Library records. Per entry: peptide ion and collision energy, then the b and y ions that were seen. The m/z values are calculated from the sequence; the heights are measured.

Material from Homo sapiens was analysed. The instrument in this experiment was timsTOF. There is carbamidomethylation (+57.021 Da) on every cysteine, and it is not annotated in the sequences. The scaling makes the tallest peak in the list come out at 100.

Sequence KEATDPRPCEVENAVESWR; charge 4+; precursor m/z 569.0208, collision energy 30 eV
361.20 | 14 "y2"
430.23 | 16 "b4"
448.23 | 42 "y3"
448.24 | 34 "b8^2"
528.25 | 29 "b9^2"
545.26 | 27 "b5"
545.27 | 9 "y9^2"
577.27 | 100 "y4"
592.77 | 36 "b10^2"
642.31 | 19 "b11^2"
642.31 | 31 "b6"
676.34 | 9 "y5"
706.83 | 17 "b12^2"
747.38 | 7 "y6"
763.85 | 37 "b13^2"
799.37 | 53 "b14^2"
861.42 | 18 "y7"
895.46 | 16 "b8"
990.46 | 15 "y8"
1184.54 | 7 "b10"
1412.65 | 13 "b12"

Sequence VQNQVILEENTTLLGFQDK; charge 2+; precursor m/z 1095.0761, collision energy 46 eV
342.18 | 50 "b3"
390.20 | 97 "y3"
470.24 | 74 "b4"
569.30 | 46 "b5"
594.29 | 63 "y5"
682.39 | 100 "b6"
707.37 | 38 "y6"
795.47 | 57 "b7"
820.46 | 89 "y7"
921.50 | 75 "y8"
924.51 | 48 "b8"
1022.55 | 84 "y9"
1053.56 | 66 "b9"
1136.59 | 44 "y10"
1265.64 | 44 "y11"
1268.65 | 36 "b11"
1369.70 | 27 "b12"
1394.68 | 30 "y12"
1482.78 | 36 "b13"
1507.76 | 54 "y13"
1595.86 | 32 "b14"
1620.85 | 42 "y14"

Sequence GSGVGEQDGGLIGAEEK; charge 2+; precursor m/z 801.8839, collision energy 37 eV
202.08 | 17 "b3"
276.16 | 43 "y2"
301.15 | 40 "b4"
358.17 | 51 "b5"
405.20 | 13 "y3"
476.24 | 20 "y4"
487.21 | 16 "b6"
533.26 | 100 "y5"
615.27 | 13 "b7"
646.34 | 50 "y6"
730.30 | 26 "b8"
759.42 | 16 "y7"
787.32 | 9 "b9"
816.45 | 21 "y8"
844.34 | 23 "b10"
873.47 | 37 "y9"
957.43 | 16 "b11"
988.49 | 39 "y10"
1070.51 | 30 "b12"
1116.55 | 15 "y11"
1127.53 | 22 "b13"
1198.57 | 15 "b14"
1245.60 | 18 "y12"
1302.62 | 36 "y13"
1327.61 | 24 "b15"

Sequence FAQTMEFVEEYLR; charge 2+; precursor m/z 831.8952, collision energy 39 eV
347.17 | 100 "b3"
448.22 | 47 "b4"
451.27 | 80 "y3"
579.26 | 70 "b5"
580.31 | 25 "y4"
708.30 | 77 "b6"
709.35 | 49 "y5"
808.42 | 69 "y6"
855.37 | 25 "b7"
954.44 | 36 "b8"
955.49 | 42 "y7"
1084.53 | 54 "y8"
1212.52 | 61 "b10"
1215.57 | 47 "y9"
1316.62 | 46 "y10"
1375.59 | 37 "b11"

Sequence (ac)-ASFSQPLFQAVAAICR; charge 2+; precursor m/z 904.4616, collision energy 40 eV
335.15 | 54 "y2"
348.16 | 53 "b3"
435.19 | 47 "b4"
448.23 | 39 "y3"
519.27 | 37 "y4"
563.25 | 42 "b5"
590.31 | 25 "y5"
660.30 | 31 "b6"
689.38 | 14 "y6"
760.41 | 37 "y7"
773.38 | 22 "b7"
888.47 | 27 "y8"
920.45 | 17 "b8"
1035.54 | 10 "y9"
1048.51 | 24 "b9"
1119.55 | 26 "b10"
1148.62 | 31 "y10"
1218.62 | 24 "b11"
1245.68 | 100 "y11"
1289.65 | 11 "b12"
1360.69 | 14 "b13"
1373.74 | 11 "y12"
1460.77 | 17 "y13"